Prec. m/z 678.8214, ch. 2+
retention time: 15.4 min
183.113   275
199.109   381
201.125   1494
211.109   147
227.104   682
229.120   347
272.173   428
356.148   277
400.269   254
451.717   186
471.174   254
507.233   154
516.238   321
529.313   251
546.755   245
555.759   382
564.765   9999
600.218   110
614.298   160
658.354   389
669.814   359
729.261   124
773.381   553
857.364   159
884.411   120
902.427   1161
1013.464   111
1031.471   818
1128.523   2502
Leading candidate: EVPEEDEEKPR [very strong]
Mods: none
Mass error: +5.7 ppm
Intensity explained: 97%
Backbone bonds with an ion: 9 of 10
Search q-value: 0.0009
Measured neutral mass: 1355.628 Da
Assignments: 199.109 (internal PE-CO), 201.125 (a2+), 211.109 (b2-H2O+), 227.104 (internal PE), 229.120 (b2+), 272.173 (y2+), 356.148 (internal PEE), 400.269 (y3+), 451.717 (y7++), 471.174 (internal PEED), 507.233 (y8-H2O++), 516.238 (y8++), 529.313 (y4+), 555.759 (y9-H2O++), 564.765 (y9++), 600.218 (internal PEEDE), 614.298 (y10++), 658.354 (y5+), 669.814 (precursor-H2O++), 729.261 (internal PEEDEE), 773.381 (y6+), 884.411 (y7-H2O+), 902.427 (y7+), 1013.464 (y8-H2O+), 1031.471 (y8+), 1128.523 (y9+)

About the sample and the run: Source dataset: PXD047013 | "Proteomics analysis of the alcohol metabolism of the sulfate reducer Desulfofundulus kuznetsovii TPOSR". The sample was obtained from Desulfofundulus sp. TPOSR. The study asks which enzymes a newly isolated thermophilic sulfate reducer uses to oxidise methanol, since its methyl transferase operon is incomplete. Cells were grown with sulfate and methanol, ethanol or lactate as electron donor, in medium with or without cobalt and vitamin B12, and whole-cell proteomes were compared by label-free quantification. Conditions of this sample: strain: TPOSR (DSM 110707); genome: GCF_011393055.1; material: cells; treatment: methanol (20 mM) as electron donor; time: mid-exponential phase. Digestion of the proteins employed trypsin. How were the spectra acquired? On Orbitrap Exploris 480, using HCD.